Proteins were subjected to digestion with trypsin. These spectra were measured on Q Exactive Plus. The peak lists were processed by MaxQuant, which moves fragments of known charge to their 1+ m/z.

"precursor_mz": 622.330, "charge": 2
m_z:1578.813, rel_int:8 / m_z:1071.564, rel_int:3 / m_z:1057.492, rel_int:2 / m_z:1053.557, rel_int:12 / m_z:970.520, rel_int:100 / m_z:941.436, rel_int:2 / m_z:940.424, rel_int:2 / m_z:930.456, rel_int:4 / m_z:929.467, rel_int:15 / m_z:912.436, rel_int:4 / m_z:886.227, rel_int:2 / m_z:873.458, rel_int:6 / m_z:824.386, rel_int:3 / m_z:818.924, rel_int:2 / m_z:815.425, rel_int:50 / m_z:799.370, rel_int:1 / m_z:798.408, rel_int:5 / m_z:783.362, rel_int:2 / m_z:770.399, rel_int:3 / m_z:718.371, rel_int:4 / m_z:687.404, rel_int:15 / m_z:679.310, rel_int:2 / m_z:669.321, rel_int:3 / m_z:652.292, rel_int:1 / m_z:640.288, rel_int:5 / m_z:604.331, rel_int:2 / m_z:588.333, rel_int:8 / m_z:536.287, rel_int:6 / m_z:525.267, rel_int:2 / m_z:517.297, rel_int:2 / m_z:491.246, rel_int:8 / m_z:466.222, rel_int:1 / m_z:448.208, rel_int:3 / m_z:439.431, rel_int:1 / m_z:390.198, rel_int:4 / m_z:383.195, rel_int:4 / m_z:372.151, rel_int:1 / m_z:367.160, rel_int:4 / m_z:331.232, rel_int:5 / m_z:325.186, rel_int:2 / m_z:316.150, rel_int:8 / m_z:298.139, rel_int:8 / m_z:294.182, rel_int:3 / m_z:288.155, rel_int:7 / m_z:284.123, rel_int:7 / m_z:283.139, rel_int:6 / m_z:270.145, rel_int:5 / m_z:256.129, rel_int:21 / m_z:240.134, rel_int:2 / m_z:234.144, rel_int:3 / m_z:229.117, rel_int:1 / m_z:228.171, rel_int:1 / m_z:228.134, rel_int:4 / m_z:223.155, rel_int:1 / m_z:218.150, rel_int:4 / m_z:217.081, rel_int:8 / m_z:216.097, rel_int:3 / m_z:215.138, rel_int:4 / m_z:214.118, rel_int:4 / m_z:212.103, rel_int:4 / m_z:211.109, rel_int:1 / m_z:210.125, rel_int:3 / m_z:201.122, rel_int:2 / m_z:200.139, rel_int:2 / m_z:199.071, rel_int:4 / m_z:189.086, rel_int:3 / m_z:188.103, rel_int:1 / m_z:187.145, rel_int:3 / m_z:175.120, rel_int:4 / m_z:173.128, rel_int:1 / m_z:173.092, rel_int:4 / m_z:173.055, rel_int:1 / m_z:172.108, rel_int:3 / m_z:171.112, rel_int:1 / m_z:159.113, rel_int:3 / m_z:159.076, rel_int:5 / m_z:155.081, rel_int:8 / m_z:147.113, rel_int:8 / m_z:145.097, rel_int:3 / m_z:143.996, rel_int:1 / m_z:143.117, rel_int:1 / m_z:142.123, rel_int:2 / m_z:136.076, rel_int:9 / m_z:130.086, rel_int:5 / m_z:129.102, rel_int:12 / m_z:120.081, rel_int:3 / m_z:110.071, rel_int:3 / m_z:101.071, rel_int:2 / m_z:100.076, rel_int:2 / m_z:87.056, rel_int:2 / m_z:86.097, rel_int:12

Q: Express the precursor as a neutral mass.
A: The calculation (m/z − 1.00728) × 2 returns 1242.645 Da.

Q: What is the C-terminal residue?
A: K, that is, lysine.

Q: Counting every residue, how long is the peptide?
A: The peptide has 12 residues.

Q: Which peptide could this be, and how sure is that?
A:
1. ATTPE(+57.02)VAADLAK	highly likely, 90%

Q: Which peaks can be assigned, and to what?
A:
147.113	y1
218.150	y2
331.232	y3
517.297	y5
588.333	y6
687.404	y7
873.458	y8
970.520	y9
1071.564	y10
536.287	y10 2+
173.092	b2
129.102	y1-H2O
130.086	y1-NH3
200.139	y2-H2O
201.122	y2-NH3
1053.557	y10-H2O
155.081	b2-H2O
256.129	b3-H2O
145.097	a2
143.117	int(VA-CO)
171.112	int(VA)
229.117	int(DL)
284.123	int(PE(+57.02))
383.195	int(PE(+57.02)V)
525.267	int(PE(+57.02)VAA)
640.288	int(PE(+57.02)VAAD)
86.097	imm L/I

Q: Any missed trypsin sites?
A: Zero.

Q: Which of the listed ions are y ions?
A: y1, y2, y3, y5, y6, y7, y8, y9 and y10.